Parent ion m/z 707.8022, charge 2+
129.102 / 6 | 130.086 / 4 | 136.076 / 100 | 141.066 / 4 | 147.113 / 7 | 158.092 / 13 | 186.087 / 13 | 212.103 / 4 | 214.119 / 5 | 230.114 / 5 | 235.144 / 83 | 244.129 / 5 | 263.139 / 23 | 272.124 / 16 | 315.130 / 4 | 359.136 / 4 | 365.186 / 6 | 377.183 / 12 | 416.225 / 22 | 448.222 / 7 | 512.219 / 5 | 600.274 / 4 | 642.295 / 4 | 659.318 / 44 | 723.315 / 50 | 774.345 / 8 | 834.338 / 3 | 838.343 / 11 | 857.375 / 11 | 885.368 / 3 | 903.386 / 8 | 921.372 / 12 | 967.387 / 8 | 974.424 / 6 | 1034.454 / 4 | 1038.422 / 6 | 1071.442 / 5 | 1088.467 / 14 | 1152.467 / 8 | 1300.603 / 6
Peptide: YVNAEDPNM(ox)SMK
Confidence: fairly high, 95%
PTMs: oxidation on M9; Calculated monoisotopic mass: 1413.5905 Da; Bonds covered: 8 of 11; Order not shown by the fragments: Y1-V2, P7-N8, S10-M11
Annotated peaks:
y1-18	129.102
y1-17	130.086
Imm-Y	136.076
y1	147.113
internal NA-28	158.092
internal NA	186.087
internal PN	212.103
internal VN	214.119
a2	235.144
b2	263.139
internal NAE	315.130
internal PNM(ox)	359.136
y3	365.186
b3	377.183
b4	448.222
y4	512.219
y6-64	659.318
y6	723.315
y7-64	774.345
y7	838.343
b8-18	885.368
b8	903.386
y8	967.387
y9-64	974.424
y9	1038.422
y10-64	1088.467
y10	1152.467

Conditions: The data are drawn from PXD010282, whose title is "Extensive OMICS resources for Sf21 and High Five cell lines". The study covers Spodoptera frugiperda and Trichoplusia ni. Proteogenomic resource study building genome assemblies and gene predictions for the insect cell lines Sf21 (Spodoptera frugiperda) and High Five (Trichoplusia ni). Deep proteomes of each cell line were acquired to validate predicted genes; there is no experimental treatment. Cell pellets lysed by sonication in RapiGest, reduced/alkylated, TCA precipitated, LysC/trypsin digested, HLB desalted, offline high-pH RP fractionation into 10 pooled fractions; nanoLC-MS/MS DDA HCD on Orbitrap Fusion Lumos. Recorded for this sample: strain: Sf21; material: cells; extract: tryptic peptides, high pH reversed-phase prefractionated; method: MaxQuant Andromeda peak list, HCD FTMS. Digestion of the proteins employed trypsin. The peak lists were processed by MaxQuant, which moves fragments of known charge to their 1+ m/z.